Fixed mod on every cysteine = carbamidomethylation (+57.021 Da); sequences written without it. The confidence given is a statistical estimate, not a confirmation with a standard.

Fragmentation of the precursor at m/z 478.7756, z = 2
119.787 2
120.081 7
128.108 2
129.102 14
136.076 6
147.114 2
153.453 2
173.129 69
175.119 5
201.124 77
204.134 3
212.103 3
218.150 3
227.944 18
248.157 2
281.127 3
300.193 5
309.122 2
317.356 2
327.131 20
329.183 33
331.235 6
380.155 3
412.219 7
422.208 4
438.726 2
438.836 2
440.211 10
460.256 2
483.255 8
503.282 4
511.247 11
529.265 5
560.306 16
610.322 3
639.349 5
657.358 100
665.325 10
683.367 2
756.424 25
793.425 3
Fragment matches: y1-H2O (129.102), y1 (147.114), a2 (173.129), b2 (201.124), internal-PGG (212.103), y2 (218.150), b3 (300.193), internal-PGGD (327.131), y7 2+ (329.183), y3 (331.235), internal-PGGDL (440.211), y5 (503.282), y6 (560.306), y7-H2O (639.349), y7 (657.358), y8 (756.424)
Best hit: TVVPGGDLAK 99%
Precursor error: +2.9 ppm; Cleavages seen: 7 of 9; Neutral mass: 955.537 Da; Specificity: one end was not made by the enzyme

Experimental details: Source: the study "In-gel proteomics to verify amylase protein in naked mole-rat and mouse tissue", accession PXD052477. Species listed for the study: Mus musculus and Heterocephalus glaber. Enzyme used for proteolysis: trypsin. Measured on Orbitrap Exploris 480 (HCD).